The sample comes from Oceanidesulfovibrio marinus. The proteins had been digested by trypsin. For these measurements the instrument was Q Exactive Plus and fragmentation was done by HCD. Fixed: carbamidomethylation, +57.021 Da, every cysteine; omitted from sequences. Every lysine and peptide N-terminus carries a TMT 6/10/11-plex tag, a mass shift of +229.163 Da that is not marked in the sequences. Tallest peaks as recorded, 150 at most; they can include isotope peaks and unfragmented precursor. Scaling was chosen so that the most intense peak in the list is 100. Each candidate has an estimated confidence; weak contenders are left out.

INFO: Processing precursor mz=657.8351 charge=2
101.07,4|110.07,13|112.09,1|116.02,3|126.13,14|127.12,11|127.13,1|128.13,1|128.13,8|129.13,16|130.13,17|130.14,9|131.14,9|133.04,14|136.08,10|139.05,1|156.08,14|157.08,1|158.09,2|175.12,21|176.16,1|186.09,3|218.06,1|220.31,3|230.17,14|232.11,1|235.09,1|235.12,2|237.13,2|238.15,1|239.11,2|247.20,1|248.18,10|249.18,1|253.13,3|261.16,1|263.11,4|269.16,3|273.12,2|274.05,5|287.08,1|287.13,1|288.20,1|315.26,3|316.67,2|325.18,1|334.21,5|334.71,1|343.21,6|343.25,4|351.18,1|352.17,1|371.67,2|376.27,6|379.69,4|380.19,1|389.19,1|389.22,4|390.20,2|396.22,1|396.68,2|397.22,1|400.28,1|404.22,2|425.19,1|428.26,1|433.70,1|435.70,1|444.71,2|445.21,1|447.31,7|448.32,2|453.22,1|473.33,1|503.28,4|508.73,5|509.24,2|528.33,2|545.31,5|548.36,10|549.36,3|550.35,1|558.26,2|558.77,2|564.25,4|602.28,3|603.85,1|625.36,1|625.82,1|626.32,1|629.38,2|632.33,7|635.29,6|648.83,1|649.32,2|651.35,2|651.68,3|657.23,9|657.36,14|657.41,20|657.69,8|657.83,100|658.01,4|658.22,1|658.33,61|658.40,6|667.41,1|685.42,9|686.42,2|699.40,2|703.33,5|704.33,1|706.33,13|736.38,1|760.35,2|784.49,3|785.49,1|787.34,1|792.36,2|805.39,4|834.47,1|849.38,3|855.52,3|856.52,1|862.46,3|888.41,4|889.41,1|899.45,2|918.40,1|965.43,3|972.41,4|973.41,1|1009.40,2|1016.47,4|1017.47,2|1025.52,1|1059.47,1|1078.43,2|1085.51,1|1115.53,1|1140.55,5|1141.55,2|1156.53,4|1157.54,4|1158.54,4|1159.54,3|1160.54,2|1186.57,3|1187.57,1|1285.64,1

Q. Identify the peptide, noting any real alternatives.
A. LGQGGGYYDR [firm]

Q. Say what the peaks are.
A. {"101.07": "immonium Q", "112.09": "immonium R-NH3", "126.13": "reporter ion", "127.12": "reporter ion", "127.13": "reporter ion", "128.13": "reporter ion", "128.13": "reporter ion", "129.13": "reporter ion", "130.13": "reporter ion", "130.14": "reporter ion", "131.14": "reporter ion", "136.08": "immonium Y", "158.09": "y1-NH3", "175.12": "y1", "230.17": "cleaved tag", "273.12": "y2-NH3", "315.26": "a1", "343.25": "b1", "400.28": "b2", "528.33": "b3", "648.83": "p-H2O(2+)", "649.32": "p-NH3(2+)", "657.83": "p(2+)", "658.33": "p(2+) 13C", "699.40": "b6", "787.34": "y7", "834.47": "a7", "862.46": "b7", "972.41": "y9", "973.41": "y9 13C", "1025.52": "b8", "1140.55": "b9", "1141.55": "b9 13C"}
Likely interfering peptide: CIECGCCVAACGTAR [z=3] - y4 404.22, b2 503.28, y5 564.25, b3 632.33, y6 635.29, y7 706.33, b4 792.36, y8 805.39, b5 849.38, y9 965.43, b6 1009.40